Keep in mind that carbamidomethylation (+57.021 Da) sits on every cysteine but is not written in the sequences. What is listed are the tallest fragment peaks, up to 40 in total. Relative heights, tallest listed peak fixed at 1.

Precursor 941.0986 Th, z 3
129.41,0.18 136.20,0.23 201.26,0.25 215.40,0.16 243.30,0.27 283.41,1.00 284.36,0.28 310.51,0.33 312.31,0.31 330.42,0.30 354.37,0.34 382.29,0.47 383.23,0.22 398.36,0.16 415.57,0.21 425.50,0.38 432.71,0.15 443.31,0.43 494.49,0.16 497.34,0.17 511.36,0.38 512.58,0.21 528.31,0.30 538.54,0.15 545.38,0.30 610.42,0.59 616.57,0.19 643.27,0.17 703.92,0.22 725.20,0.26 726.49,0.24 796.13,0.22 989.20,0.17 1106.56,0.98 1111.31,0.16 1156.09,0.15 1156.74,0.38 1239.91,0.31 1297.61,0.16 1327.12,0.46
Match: LDPGQVYASGPN(deam)AWDTAVHDASEEYK
Assignment confidence: 40%
Could also be: LDPGQVYASGPNAWDTAVHDASEEYK at M+1 (confidence 25%)
Peak identities (top candidate): 1106.56: y20 2+, 610.42: b6, 511.36: b5, 201.26: a2, 726.49: y6, 136.20: Y immonium, 1156.09: y21 2+

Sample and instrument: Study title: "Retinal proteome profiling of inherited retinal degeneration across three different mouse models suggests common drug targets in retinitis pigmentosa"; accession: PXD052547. The sample material stems from Mus musculus. Sample conditions: material: retina; genotype: RhoP23H/WT heterozygous; health: retinitis pigmentosa model (autosomal dominant). Proteolysis was carried out with trypsin. Fragmentation was carried out by HCD, with Orbitrap Fusion Lumos as the instrument. Fragment tolerance: 0.5 m/z.